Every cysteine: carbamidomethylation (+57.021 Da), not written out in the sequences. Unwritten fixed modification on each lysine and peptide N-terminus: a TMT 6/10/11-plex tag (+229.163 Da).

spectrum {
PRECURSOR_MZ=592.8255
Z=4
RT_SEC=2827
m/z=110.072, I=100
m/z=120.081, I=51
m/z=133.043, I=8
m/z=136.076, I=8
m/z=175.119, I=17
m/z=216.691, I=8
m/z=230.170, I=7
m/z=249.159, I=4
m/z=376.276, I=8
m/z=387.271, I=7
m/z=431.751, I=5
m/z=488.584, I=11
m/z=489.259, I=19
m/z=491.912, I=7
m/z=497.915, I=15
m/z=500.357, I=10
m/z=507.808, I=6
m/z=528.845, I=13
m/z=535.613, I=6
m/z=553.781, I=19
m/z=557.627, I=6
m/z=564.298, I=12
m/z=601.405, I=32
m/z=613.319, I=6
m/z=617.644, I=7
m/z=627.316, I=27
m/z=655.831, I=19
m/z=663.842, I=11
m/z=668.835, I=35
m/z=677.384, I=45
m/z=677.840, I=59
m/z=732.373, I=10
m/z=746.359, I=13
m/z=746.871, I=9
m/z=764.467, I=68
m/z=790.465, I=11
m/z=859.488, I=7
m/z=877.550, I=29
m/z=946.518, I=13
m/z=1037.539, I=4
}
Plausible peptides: {"CKDDEFTHLYTLIVR": "99%"}
Modified residues: only the fixed ones | Calculated mass: 2367.2662 Da | Mass error: +2.8 ppm | Matched intensity: 70% | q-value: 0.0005 | Source protein: Calreticulin (Calr, P18418) | Protein's organism: Rattus norvegicus | Order taken from the database: C1-D3, I13-V14
Fragment matches: 110.072 is imm(H), 120.081 is imm(F), 133.043 is imm(C(cam)), 136.076 is imm(Y), 175.119 is y1, 230.170 is cleaved tag, 387.271 is y3, 431.751 is b3++, 489.259 is b4++, 497.915 is b8+++, 500.357 is y4, 507.808 is y8++, 535.613 is b9+++, 553.781 is b5++, 601.405 is y5, 627.316 is b6++, 668.835 is b7-H2O++, 677.840 is b7++, 764.467 is y6, 877.550 is y7

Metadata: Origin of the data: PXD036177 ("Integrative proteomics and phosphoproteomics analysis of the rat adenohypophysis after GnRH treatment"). Species: Rattus norvegicus. The enzyme used for digestion was trypsin. Spectra were acquired by HCD fragmentation; the instrument was Q Exactive HF.